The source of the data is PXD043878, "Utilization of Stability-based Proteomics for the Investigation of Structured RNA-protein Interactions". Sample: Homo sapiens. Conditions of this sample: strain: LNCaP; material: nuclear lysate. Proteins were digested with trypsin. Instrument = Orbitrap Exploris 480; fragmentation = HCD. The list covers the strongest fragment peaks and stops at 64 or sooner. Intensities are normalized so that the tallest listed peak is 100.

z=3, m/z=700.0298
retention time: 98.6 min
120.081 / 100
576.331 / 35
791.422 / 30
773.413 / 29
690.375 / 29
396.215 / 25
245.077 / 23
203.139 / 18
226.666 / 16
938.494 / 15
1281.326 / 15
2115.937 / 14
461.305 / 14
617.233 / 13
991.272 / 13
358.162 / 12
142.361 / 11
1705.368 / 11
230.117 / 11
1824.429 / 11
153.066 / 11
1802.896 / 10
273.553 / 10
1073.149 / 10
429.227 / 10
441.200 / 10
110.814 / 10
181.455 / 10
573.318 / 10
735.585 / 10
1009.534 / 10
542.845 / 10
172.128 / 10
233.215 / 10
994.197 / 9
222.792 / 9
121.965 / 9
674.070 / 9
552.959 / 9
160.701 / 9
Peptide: [TMTpro]-GVDNTFADELVELSTAL, 90%
Molecular formula: C86[13C]7H149N19[15N]2O33
Error: -6.0 ppm
Explained intensity: 49%
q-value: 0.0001
Order not shown by the fragments: G1-V2, D8-T15, A16-L17
Marked peaks: 203.139 = y2, 461.305 = b2, 576.331 = b3, 690.375 = b4, 791.422 = b5, 938.494 = b6, 1009.534 = b7, 773.413 = b5-H2O, 245.077 = DE internal, 358.162 = DEL internal, 120.081 = imm. F